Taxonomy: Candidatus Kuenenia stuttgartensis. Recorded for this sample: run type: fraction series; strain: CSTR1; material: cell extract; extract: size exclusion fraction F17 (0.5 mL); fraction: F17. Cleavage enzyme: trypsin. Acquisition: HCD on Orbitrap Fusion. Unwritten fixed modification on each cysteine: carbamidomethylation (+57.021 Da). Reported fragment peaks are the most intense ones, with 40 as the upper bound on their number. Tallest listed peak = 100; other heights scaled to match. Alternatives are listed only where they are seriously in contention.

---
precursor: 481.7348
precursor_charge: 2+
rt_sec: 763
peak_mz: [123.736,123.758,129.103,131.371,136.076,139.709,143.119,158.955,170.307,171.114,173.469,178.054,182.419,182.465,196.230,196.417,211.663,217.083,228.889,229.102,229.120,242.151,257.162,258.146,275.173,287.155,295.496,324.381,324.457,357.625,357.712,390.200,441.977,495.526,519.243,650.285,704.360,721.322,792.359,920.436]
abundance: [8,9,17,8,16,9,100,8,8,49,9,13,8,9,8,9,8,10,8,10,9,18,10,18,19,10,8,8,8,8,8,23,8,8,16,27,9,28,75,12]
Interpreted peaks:
143.119: a2
792.359: y7
171.114: b2
721.322: y6
650.285: y5
390.200: y3
275.173: y2
258.146: y2-NH3
242.151: b3
129.103: y1-H2O
519.243: y4
257.162: y2-H2O
Matches:
* AVAAMEDQK (confident)
Chemical formula: C39H67N11O15S
Precursor error: +1.2 ppm
Intensity explained: 62%
Cleavages seen: 6 of 8
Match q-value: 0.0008
Taxon: Kuenenia stuttgartiensis
Neutral mass: 961.455 Da
Residues whose order the peaks leave open: A1-V2, Q8-K9